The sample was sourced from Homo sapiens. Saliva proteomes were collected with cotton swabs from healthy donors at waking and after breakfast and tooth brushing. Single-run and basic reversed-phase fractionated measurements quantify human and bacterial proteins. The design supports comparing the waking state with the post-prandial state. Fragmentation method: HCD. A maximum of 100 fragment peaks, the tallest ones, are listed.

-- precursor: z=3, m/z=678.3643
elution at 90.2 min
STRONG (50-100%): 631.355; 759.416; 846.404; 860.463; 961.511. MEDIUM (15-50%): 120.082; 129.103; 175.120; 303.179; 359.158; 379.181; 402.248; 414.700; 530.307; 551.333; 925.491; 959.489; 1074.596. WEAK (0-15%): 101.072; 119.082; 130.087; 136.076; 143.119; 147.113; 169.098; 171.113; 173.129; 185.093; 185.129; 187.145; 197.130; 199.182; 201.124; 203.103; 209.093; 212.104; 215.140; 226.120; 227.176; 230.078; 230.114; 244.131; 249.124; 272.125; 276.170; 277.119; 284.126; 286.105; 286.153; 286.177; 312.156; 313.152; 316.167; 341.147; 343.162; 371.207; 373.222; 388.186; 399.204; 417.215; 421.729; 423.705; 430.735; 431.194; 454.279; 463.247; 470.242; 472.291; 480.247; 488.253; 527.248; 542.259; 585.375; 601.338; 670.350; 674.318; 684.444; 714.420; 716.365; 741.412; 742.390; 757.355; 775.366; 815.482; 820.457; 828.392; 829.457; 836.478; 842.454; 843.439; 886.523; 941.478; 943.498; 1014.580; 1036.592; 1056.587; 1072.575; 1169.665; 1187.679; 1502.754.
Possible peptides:
  DKDPAFTALLTTQTQVQR	high, 99%
Mods: none
Formula: C88H145N25O30
Monoisotopic mass: 2032.0589 Da
Mass error: +6.0 ppm
Protein: Cysteine-rich secretory protein 3 (CRISP3, P54108)
Residues: 23-40
Neutral mass: 2032.071 Da
Residues whose order the peaks leave open: D1-K2, P4-A5
Ions assigned: 175.120 = y1, 303.179 = y2, 402.248 = y3, 530.307 = y4, 631.355 = y5, 759.416 = y6, 860.463 = y7, 430.735 = y7^2, 961.511 = y8, 1074.596 = y9, 1187.679 = y10, 244.131 = b2, 359.158 = b3, 527.248 = b5, 674.318 = b6, 775.366 = b7, 388.186 = b7^2, 846.404 = b8, 423.705 = b8^2, 959.489 = b9, 480.247 = b9^2, 1072.575 = b10, 286.153 = y2-17, 742.390 = y6-17, 371.207 = y6-18^2, 842.454 = y7-18, 843.439 = y7-17, 421.729 = y7-18^2, 943.498 = y8-18, 1056.587 = y9-18, 1169.665 = y10-18, 829.457 = y15-17^2, 226.120 = b2-18, 341.147 = b3-18, 757.355 = b7-18, 379.181 = b7-18^2, 828.392 = b8-18, 414.700 = b8-18^2, 941.478 = b9-18, 169.098 = int(PA), 185.093 = int(TT-18), 185.129 = int(AL), 187.145 = int(LT-28), 197.130 = int(LT-18), 199.182 = int(LL-28), 203.103 = int(TT), 212.104 = int(TQ-18), 215.140 = int(LT), 227.176 = int(LL), 230.114 = int(TQ), 249.124 = int(FT), 284.126 = int(DPA), 286.177 = int(TAL), 316.167 = int(PAF), 417.215 = int(PAFT), 431.194 = int(DPAF), 488.253 = int(PAFTA), 601.338 = int(PAFTAL), 101.072 = imm(Q), 120.082 = imm(F)
Apparently also in the isolation window: DNIQAMVIVPTR, charge 2, m/z 678.87; its peaks: 230.078 = b2, 276.170 = y2, 343.162 = b3, 373.222 = y3, 472.291 = y4, 542.259 = b5, 585.375 = y5, 684.444 = y6, 815.482 = y7, 886.523 = y8, 1014.580 = y9